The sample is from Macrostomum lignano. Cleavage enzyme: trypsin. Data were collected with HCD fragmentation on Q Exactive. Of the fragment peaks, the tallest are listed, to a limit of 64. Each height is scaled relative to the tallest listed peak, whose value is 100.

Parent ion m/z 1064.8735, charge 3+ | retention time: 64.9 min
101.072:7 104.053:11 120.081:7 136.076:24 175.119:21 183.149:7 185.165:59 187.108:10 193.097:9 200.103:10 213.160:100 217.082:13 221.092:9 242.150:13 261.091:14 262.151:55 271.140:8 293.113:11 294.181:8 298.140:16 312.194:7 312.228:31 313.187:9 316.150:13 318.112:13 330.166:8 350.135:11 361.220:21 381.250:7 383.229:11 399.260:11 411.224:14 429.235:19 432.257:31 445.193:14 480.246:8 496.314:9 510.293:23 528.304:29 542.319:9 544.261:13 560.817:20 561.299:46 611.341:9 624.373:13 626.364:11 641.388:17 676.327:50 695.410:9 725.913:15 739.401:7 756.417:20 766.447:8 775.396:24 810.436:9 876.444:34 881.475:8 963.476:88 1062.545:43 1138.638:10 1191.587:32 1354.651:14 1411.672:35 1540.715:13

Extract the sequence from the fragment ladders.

Precursor record: m/z 1064.8735 | charge 3+ | neutral mass 3191.599 Da.

The y series goes from the C-terminus, and its starting value is water plus a proton (19.018):
y1 175.119: +156.101 = R
y2 262.151: +87.032 = S
y3 361.220: +99.069 = V
y4 432.257: +71.037 = A
y5 561.299: +129.042 = E
y6 676.327: +115.028 = D
y7 775.396: +99.069 = V
y8 876.444: +101.048 = T
y9 963.476: +87.032 = S
y10 1062.545: +99.069 = V
y11 1191.587: +129.042 = E
y12 1354.651: +163.064 = Y
y13 1411.672: +57.021 = G
y14 1540.715: +129.043 = E
The whole peptide (MH+) lies 1651.89 above the last y ion, matching a gap, left open

b ladder as read from the N-terminus, with a proton (1.007) as the base:
b2 213.160: +212.153 = a gap that may be L/I + V (this step gives no order)
b3 312.228: +99.068 = V
b4 399.260: +87.032 = S
b5 528.304: +129.044 = E
b6 641.388: +113.084 = L/I
b7 756.417: +115.029 = D
b? 1138.638: +382.221 = a gap, left open

Between the cleavages of b 1138.638 and y 1540.715, by the precursor mass: 514.26 = a gap, left open

Reading, N- to C-terminus: [gap 212.153]VSELD[gap 382.221][gap 514.26]EGYEVSTVDEAVSR (unresolved stretches are given as masses). Leu and Ile weigh the same, so both are written L.

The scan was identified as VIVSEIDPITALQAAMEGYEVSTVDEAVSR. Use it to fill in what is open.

- VI: calculated 212.152, observed 212.153
- PITA: calculated 382.222, observed 382.221
- LQAAM: calculated 514.257, observed 514.26
Peptide mass: 3191.591 Da (calculated).

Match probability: 99%
Ions assigned:
| m/z | ion |
|---|---|
| 101.072 | immonium Q |
| 104.053 | immonium M |
| 136.076 | immonium Y |
| 175.119 | y(1) |
| 185.165 | a(2) |
| 187.108 | internal-VS |
| 193.097 | internal-GY-CO |
| 200.103 | internal-QA |
| 213.160 | b(2) |
| 217.082 | internal-SE |
| 221.092 | internal-GY |
| 242.150 | internal-LQ |
| 261.091 | internal-ME |
| 262.151 | y(2) |
| 271.140 | internal-QAA |
| 293.113 | internal-YE |
| 294.181 | internal-PIT-H2O |
| 298.140 | internal-VSE-H2O |
| 312.194 | internal-PIT |
| 312.228 | b(3) |
| 313.187 | internal-ALQ |
| 316.150 | internal-VSE |
| 318.112 | internal-MEG |
| 330.166 | internal-SEI |
| 350.135 | internal-EGY |
| 361.220 | y(3) |
| 381.250 | b(4)-H2O |
| 383.229 | internal-PITA |
| 399.260 | b(4) |
| 429.235 | internal-IVSE |
| 432.257 | y(4) |
| 445.193 | internal-SEID |
| 496.314 | internal-PITAL |
| 510.293 | b(5)-H2O |
| 528.304 | b(5) |
| 561.299 | y(5) |
| 624.373 | internal-PITALQ |
| 641.388 | b(6) |
| 676.327 | y(6) |
| 756.417 | b(7) |
| 775.396 | y(7) |
| 876.444 | y(8) |
| 963.476 | y(9) |
| 1062.545 | y(10) |
| 1138.638 | b(11) |
| 1191.587 | y(11) |
| 1354.651 | y(12) |
| 1411.672 | y(13) |
| 1540.715 | y(14) |